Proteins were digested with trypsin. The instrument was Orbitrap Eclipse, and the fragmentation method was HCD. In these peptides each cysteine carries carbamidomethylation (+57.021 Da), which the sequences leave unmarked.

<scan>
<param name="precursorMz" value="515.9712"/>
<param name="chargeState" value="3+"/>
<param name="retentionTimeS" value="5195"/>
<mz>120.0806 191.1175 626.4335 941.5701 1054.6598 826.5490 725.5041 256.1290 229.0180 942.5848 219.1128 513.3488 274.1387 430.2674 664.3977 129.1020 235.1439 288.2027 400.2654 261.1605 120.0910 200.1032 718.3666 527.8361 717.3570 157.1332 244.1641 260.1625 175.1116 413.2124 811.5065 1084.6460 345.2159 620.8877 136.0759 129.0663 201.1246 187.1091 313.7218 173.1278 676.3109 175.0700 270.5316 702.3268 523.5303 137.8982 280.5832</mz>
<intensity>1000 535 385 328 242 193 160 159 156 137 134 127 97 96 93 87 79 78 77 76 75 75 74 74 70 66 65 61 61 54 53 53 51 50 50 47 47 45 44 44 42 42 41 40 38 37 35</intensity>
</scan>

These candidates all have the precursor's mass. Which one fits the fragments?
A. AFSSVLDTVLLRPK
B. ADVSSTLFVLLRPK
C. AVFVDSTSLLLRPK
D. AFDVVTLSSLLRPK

A
Count of matched b and y ions: 13 for A, 6 for B, 6 for C and 7 for D.

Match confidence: confident
Fragment annotation: y_2 +PK (244.16); y_3 +R (400.27); y_4 +L (513.35); y_5 +L (626.43); y_5^2+ (313.72); y_6 +V (725.50); y_7 +T (826.55); y_8 +D (941.57); y_9 +L (1054.66); y_9^2+ (527.84); y_11^2+ +SV (620.89); y_12^2+ +S (664.40); b_2 +AF (219.11); y_1-H2O (129.10); a_2 (191.12); int(TV-CO) (173.13); int(SS) (175.07); int(SV) (187.11); int(TV) (201.12); int(SSV-H2O) (256.13); int(SSV) (274.14); imm. F (120.08)